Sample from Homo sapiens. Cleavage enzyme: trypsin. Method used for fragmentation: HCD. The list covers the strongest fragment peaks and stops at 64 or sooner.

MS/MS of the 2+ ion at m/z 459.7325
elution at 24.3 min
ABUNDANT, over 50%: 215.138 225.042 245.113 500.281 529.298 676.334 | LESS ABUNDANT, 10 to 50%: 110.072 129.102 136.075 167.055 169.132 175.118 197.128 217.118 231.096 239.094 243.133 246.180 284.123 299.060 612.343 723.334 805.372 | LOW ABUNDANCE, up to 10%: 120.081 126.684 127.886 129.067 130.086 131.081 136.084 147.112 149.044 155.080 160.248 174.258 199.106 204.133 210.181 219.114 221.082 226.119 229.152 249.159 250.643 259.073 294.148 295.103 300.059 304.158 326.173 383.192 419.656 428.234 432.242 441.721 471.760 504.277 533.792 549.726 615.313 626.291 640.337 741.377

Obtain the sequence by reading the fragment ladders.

Precursor m/z 459.7325 at 2+ works out to 917.450 Da neutral mass.

Beginning at water plus a proton (19.018), read the y ions from the C-terminus:
y1 147.112: +128.094 = K
y2 246.180: +99.068 = V
y ion 432.242: +186.062 = a gap that may be W, or A + D, or E + G (this step gives no order)
y ion 529.298: +97.056 = P
y ion 676.334: +147.036 = M(+15.99)
y ion 805.372: +129.038 = E
Gap from the last y ion to MH+: 113.09 = L/I

Sequence with mass gaps: LEM(+15.99)P[186.062 Da]VK. L stands for leucine or isoleucine, which have the same mass.

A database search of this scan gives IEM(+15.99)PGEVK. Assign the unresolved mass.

186.062 = GE (calculated 186.064)
The whole peptide comes to 917.453 Da, against 917.450 measured.

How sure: near certain
Assigned peaks:
m/z 129.102: y1-H2O
m/z 130.086: y1-NH3
m/z 147.112: y1
m/z 215.138: a2
m/z 229.152: y2-NH3
m/z 243.133: b2
m/z 246.180: y2
m/z 284.123: internal PGE
m/z 383.192: internal PGEV
m/z 432.242: y4
m/z 529.298: y5
m/z 676.334: y6
m/z 741.377: y7-CH4SO
m/z 805.372: y7